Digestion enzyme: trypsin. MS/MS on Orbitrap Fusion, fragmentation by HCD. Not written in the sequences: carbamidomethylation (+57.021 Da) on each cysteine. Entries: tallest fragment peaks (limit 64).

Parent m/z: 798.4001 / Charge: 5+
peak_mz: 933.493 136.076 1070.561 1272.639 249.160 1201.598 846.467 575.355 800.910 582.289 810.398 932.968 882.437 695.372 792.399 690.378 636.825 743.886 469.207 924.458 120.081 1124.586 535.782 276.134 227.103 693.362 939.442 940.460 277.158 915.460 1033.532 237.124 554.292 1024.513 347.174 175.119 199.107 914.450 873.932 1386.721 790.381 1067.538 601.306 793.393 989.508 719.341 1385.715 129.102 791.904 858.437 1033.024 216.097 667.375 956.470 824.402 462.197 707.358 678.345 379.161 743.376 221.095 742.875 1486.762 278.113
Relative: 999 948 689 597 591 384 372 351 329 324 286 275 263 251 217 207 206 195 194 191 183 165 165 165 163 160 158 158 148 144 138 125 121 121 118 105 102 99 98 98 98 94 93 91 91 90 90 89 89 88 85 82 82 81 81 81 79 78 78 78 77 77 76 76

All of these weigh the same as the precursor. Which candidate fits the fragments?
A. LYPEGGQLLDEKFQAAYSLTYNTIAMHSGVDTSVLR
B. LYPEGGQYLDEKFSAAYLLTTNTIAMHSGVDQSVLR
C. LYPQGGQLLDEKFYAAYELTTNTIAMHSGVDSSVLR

Option A.

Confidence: firm
Annotated peaks:
933.493,y9
136.076,immonium Y
1070.561,y10
1272.639,y12
249.160,a2
1201.598,y11
846.467,y8
575.355,y5
800.910,y15(2+)
582.289,internal-PEGGQL
932.968,y17(2+)
882.437,y16(2+)
792.399,y15-17(2+)
690.378,y6
636.825,y12(2+)
743.886,y14(2+)
469.207,internal-PEGGQ
924.458,y17-17(2+)
120.081,immonium F
1124.586,y30(3+)
535.782,y10(2+)
276.134,internal-FQ
227.103,internal-PE
693.362,y13(2+)
277.158,b2
1033.532,y19(2+) 13C
1024.513,y19-17(2+)
347.174,internal-FQA
175.119,y1
199.107,internal-PE-28
873.932,y16-17(2+)
1386.721,y13 13C
601.306,y11(2+)
989.508,y18(2+)
1385.715,y13
791.904,y15-18(2+)
858.437,b8
1033.024,y19(2+)
216.097,internal-NT
379.161,internal-TYN
743.376,y20(3+)
1486.762,y14
278.113,internal-YN